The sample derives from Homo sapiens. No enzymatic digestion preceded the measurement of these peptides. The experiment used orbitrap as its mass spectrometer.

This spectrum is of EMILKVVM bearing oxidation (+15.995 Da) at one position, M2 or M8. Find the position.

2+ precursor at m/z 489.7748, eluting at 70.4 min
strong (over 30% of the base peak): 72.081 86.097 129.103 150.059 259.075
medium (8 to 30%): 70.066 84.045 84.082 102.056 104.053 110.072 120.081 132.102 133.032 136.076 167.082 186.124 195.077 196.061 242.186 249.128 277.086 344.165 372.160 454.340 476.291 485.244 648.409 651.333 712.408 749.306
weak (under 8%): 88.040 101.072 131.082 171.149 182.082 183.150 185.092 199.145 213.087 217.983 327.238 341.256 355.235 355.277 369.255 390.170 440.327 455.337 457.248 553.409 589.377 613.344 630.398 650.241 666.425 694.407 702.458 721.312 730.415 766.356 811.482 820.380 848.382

When tested against y1+ at 150.059, y2+ at 249.128 and b2+ at 277.086, the placement at M2 holds and the placement at M8 does not. M2 is the site: EM(+15.99)ILKVVM.

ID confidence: 99%
Fragment matches: {"72.08": "immonium V", "84.05": "immonium E-H2O", "84.08": "immonium K-NH3", "86.10": "immonium L/I", "102.06": "a1+", "104.05": "immonium M", "150.06": "y1+", "171.15": "internal-VV-CO", "199.15": "internal-VV", "213.09": "b2-CH4SO+", "242.19": "internal-LK", "249.13": "y2+", "259.08": "b2-H2O+", "277.09": "b2+", "327.24": "internal-KVV", "341.26": "internal-LKV", "372.16": "b3-H2O+", "390.17": "b3+", "440.33": "internal-LKVV", "454.34": "internal-ILKV", "476.29": "y4+", "485.24": "b4-H2O+", "589.38": "y5+", "613.34": "b5-H2O+", "702.46": "y6+", "712.41": "b6-H2O+", "730.42": "b6+", "811.48": "b7-H2O+"}